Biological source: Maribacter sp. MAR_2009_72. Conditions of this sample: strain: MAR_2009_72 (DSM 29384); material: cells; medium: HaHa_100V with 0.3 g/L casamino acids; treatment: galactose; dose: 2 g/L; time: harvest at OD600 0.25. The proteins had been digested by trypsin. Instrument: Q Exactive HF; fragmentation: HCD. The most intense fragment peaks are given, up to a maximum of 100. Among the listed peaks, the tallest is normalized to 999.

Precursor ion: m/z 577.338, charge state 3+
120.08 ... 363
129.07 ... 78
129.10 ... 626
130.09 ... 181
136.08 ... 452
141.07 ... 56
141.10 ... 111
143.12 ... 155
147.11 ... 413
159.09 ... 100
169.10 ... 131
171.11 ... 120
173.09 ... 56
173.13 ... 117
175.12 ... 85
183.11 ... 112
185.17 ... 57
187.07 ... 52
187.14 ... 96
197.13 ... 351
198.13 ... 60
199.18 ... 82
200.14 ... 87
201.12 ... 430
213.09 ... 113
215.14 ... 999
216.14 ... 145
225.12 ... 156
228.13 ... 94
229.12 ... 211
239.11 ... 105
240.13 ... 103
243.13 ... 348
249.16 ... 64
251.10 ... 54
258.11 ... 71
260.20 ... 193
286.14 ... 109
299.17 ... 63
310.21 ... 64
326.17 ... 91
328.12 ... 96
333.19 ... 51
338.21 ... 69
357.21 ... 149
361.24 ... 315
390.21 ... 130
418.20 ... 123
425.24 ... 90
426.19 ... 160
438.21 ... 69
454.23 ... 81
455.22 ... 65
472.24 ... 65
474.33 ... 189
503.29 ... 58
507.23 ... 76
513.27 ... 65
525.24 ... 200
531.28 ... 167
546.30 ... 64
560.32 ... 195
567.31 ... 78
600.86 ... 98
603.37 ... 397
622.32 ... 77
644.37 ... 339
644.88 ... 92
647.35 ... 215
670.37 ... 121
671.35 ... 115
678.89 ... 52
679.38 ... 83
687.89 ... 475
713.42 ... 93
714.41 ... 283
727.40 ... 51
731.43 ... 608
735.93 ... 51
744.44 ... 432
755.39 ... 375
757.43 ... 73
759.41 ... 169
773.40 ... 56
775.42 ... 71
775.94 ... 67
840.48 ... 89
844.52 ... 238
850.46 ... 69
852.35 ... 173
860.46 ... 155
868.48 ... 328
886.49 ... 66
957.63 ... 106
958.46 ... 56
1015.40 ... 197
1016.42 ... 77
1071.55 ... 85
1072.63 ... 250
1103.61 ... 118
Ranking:
* ELLSSKDLLQEITIK | almost certain
Elemental formula: C77H136N18O26
Share of listed intensity explained: 54%
Cleavages seen: 12 of 14
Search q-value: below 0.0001
Residues whose order the peaks leave open: E1-L2
Annotated peaks: 129.10 y1-H2O, 130.09 y1-NH3, 147.11 y1, 173.13 internal LS-CO, 183.11 internal LS-H2O, 201.12 internal LS, 215.14 a2, 225.12 b2-H2O, 229.12 internal DL, 243.13 b2, 258.11 internal QE, 260.20 y2, 338.21 b3-H2O, 357.21 y6-H2O^2+, 361.24 y3, 418.20 internal SSKD, 425.24 b4-H2O, 472.24 internal QEIT, 474.33 y4, 600.86 y10^2+, 603.37 y5, 678.89 y12-H2O^2+, 679.38 y12-NH3^2+, 687.89 y12^2+, 713.42 y6-H2O, 714.41 y6-NH3, 731.43 y6, 735.93 y13-NH3^2+, 744.44 y13^2+, 755.39 b7-H2O, 773.40 b7, 844.52 y7, 868.48 b8-H2O, 886.49 b8, 1072.63 y9